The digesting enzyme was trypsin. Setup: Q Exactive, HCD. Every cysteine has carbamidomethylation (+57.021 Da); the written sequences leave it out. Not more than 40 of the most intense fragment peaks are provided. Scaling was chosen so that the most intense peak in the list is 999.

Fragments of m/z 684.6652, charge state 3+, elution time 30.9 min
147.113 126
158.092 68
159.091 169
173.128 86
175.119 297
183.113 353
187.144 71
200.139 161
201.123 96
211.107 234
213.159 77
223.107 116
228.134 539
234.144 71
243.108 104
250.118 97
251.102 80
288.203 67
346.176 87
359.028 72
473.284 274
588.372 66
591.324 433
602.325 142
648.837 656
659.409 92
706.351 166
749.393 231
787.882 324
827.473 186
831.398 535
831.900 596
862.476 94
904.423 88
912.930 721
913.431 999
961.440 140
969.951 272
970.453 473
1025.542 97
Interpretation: LNYSYDDRYLFEANLR (prob. 0.99)
Theoretical neutral mass: 2050.9749 Da; Precursor mass error: -0.5 ppm; Cleavages seen: 14 of 15; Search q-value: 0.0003; Precursor neutral mass: 2050.974 Da; Residues whose order the peaks leave open: A13-N14
Peaks accounted for:
m/z 175.119: y1
m/z 288.203: y2
m/z 473.284: y4
m/z 602.325: y5
m/z 749.393: y6
m/z 862.476: y7
m/z 1025.542: y8
m/z 591.324: y9^2
m/z 648.837: y10^2
m/z 706.351: y11^2
m/z 787.882: y12^2
m/z 831.398: y13^2
m/z 912.930: y14^2
m/z 969.951: y15^2
m/z 228.134: b2
m/z 158.092: y1-NH3
m/z 904.423: y14-NH3^2
m/z 961.440: y15-NH3^2
m/z 211.107: b2-NH3
m/z 200.139: a2
m/z 223.107: YS-CO internal
m/z 251.102: YS internal
m/z 831.900: y13^2+i
m/z 913.431: y14^2+i
m/z 970.453: y15^2+i